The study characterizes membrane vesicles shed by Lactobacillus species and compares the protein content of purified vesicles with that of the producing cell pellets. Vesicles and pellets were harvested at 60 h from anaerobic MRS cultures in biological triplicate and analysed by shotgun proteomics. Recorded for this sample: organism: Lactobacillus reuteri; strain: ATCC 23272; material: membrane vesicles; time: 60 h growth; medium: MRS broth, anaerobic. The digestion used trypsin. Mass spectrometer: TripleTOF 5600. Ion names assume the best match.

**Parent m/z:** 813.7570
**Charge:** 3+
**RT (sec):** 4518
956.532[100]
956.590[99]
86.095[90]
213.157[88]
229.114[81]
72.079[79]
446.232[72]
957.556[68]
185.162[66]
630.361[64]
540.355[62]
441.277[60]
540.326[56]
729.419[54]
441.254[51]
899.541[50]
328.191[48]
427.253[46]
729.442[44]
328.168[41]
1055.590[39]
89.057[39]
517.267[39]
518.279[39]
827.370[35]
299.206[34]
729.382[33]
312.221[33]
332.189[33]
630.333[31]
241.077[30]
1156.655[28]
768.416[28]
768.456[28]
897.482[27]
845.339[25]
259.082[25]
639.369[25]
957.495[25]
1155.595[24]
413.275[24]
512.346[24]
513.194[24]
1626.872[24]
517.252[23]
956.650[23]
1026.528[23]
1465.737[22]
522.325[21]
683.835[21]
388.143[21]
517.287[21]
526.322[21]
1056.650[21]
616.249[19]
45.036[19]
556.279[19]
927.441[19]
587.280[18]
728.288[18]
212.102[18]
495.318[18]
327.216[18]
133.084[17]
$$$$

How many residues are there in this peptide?
A total of 23 residues.

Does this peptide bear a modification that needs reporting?
No, there is none to report.

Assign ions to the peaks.
332.189 (y3 +NAK); 446.232 (y4 +N); 517.267 (y5 +A); 630.361 (y6 +L); 729.419 (y7 +V); 899.541 (y9 +GI); 956.532 (y10 +G); 1055.590 (y11 +V); 1156.655 (y12 +T); 213.157 (b2 +VI); 312.221 (b3 +V); 441.277 (b4 +E); 540.326 (b5 +V); 768.456 (b7 +VE); 897.482 (b8 +E); 1026.528 (b9 +E); 1155.595 (b10 +E); 522.325 (b5-H2O); 1465.737 (b13-H2O); 185.162 (a2); 413.275 (a4); 512.346 (a5); 229.114 (int VE); 427.253 (int VEVV); 72.079 (immonium V); 86.095 (immonium L/I)

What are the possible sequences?
VIVEVVEEEEQTVGGIVLANNAK - firm

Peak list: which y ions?
y3, y4, y5, y6, y7, y9, y10, y11 and y12.

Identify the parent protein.
Co-chaperonin GroES (groES, B3W9W8, Lacticaseibacillus casei), residues 9 to 31.

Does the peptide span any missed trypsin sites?
None present.

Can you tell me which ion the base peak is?
mz=956.532; ion=y10; description=the last 10 residues (GGIVLANNAK), charge 1+